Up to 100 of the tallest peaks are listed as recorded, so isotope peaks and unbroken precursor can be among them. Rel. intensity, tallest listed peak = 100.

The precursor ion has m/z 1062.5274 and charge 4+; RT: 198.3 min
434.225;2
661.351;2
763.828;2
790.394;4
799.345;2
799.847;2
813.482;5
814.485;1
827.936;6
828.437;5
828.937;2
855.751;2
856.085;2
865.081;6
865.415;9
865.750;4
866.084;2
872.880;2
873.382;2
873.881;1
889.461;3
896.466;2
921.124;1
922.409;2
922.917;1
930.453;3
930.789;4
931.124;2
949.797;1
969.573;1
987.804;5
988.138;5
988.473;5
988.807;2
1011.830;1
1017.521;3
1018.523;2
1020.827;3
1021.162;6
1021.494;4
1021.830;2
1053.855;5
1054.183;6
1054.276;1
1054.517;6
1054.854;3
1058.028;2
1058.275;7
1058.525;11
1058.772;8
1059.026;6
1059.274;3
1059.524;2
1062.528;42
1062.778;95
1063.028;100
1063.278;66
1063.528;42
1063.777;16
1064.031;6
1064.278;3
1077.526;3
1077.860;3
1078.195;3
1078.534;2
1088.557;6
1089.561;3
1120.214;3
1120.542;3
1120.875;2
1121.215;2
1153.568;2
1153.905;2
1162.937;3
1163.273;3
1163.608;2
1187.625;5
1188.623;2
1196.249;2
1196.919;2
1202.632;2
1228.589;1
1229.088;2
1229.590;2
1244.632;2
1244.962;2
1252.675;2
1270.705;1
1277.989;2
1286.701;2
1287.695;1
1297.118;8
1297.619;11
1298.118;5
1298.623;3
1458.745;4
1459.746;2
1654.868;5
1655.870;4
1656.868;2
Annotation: 434.225 y4, 661.351 y6, 763.828 b13^2, 790.394 y7, 799.345 b14^2, 799.847 b14^2 isotope, 827.936 y16^2, 828.437 y16^2 isotope, 828.937 y16^2 2nd isotope, 865.081 b22^3, 865.415 b22^3 isotope, 865.750 b22^3 2nd isotope, 866.084 b22^3 3rd isotope, 872.880 b15^2, 873.382 b15^2 isotope, 873.881 b15^2 2nd isotope, 889.461 y8, 896.466 y17^2, 922.409 b16^2, 922.917 b16^2 isotope, 930.453 b24^3, 930.789 b24^3 isotope, 931.124 b24^3 2nd isotope, 987.804 b26^3, 988.138 b26^3 isotope, 988.473 b26^3 2nd isotope, 988.807 b26^3 3rd isotope, 1017.521 y9, 1018.523 y9 isotope, 1020.827 b27^3, 1021.162 b27^3 isotope, 1021.494 b27^3 2nd isotope, 1021.830 b27^3 3rd isotope, 1053.855 b28^3, 1054.183 b28^3 isotope, 1054.517 b28^3 2nd isotope, 1054.854 b28^3 3rd isotope, 1058.028 p-18^4, 1058.275 p-17^4, 1058.525 p-17^4 isotope, 1058.772 p-17^4 2nd isotope, 1059.026 p-17^4 3rd isotope, 1062.528 p^4, 1062.778 p^4 isotope, 1063.028 p^4 2nd isotope, 1063.278 p^4 3rd isotope, 1077.526 b29^3, 1077.860 b29^3 isotope, 1078.195 b29^3 2nd isotope, 1078.534 b29^3 3rd isotope, 1088.557 y10, 1089.561 y10 isotope, 1120.214 b30^3, 1120.542 b30^3 isotope, 1120.875 b30^3 2nd isotope, 1121.215 b30^3 3rd isotope, 1162.937 y31^3, 1163.273 y31^3 isotope, 1163.608 y31^3 2nd isotope, 1187.625 y11, 1188.623 y11 isotope, 1196.249 b32^3, 1202.632 y22^2, 1228.589 b21^2, 1229.088 b21^2 isotope, 1229.590 b21^2 2nd isotope, 1286.701 y12, 1287.695 y12 isotope, 1297.118 b22^2, 1297.619 b22^2 isotope, 1298.118 b22^2 2nd isotope, 1298.623 b22^2 3rd isotope, 1458.745 y14, 1459.746 y14 isotope, 1654.868 y16, 1655.870 y16 isotope, 1656.868 y16 2nd isotope
Ranking:
* SSNEVEDHRSEQQAFVKEELLHPVGDVVAQVENLGTEK 99%
Modified residues: none
Molecular formula: C181H288N52O66
Monoisotopic mass: 4246.0778 Da
Mass error: +0.6 ppm
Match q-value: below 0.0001
From protein: 205 kDa microtubule-associated protein (Map205, P23226)
Location: 652-689
Taxon: Drosophila melanogaster
Observed mass: 4246.080 Da
Residues whose order the peaks leave open: S1-D7, H8-Q13, K17-L21, P23-V24, G25-D26, N33-L34, G35-K38

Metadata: The material is from Drosophila melanogaster. Sample details: strain: S2R+; material: cells; genotype: control knockdown (lacZ dsRNA). Proteins were proteolysed with trypsin. Data were collected with HCD fragmentation on Q Exactive Plus.